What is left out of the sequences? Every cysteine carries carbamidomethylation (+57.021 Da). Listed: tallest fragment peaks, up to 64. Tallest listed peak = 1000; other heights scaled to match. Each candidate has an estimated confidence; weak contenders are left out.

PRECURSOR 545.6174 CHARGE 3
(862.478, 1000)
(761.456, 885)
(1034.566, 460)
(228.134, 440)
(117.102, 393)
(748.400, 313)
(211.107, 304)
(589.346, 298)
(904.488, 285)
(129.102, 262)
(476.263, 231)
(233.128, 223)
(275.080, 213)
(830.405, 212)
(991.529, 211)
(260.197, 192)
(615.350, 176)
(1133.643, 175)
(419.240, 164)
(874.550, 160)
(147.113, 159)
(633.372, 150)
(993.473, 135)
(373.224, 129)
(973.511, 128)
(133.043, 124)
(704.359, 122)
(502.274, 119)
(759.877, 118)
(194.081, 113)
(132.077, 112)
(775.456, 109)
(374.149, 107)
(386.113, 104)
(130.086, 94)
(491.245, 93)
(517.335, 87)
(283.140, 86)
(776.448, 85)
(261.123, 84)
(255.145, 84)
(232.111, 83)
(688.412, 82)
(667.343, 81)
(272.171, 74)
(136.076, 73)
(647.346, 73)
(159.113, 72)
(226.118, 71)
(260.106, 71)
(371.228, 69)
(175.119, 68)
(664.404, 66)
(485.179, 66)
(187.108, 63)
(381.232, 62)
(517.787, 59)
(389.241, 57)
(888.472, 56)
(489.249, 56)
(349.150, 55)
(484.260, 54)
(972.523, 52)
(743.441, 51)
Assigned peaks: 147.113 y(1), 260.197 y(2), 389.241 y(3), 517.335 y(4), 664.404 y(5), 761.456 y(6), 381.232 y(6)++, 874.550 y(7), 1034.566 y(8), 517.787 y(8)++, 1133.643 y(9), 647.346 y(10)++, 704.359 y(11)++, 228.134 b(2), 129.102 y(1)-H2O, 130.086 y(1)-NH3, 371.228 y(3)-H2O, 743.441 y(6)-H2O, 759.877 y(12)-NH3++, 211.107 b(2)-NH3, 485.179 b(4)-NH3, 373.224 int. PFK, 374.149 int. NCV, 615.350 int. PFKEL, 133.043 imm(C(cam))
Proposed sequence: VQNCVCLPFKELK, 99%
Elemental formula: C72H119N19O20S2
Calculated mass: 1633.8320 Da
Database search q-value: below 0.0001
From protein: Mannose-1-phosphate guanyltransferase (SMACR_06963, A0A8S8ZJ48)
Protein positions: 429-441
Precursor neutral mass: 1633.830 Da
Order not shown by the fragments: V1-Q2
Further peaks fit a co-eluting peptide: VQSSVLGFPR, 2+, precursor 545.31. Ions: 175.119 y(1), 272.171 y(2), 419.240 y(3), 476.263 y(4), 589.346 y(5), 688.412 y(6), 862.478 y(8)

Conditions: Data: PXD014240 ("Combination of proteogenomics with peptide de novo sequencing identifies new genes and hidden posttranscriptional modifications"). Sample from Sordaria macrospora. Cleaved with trypsin.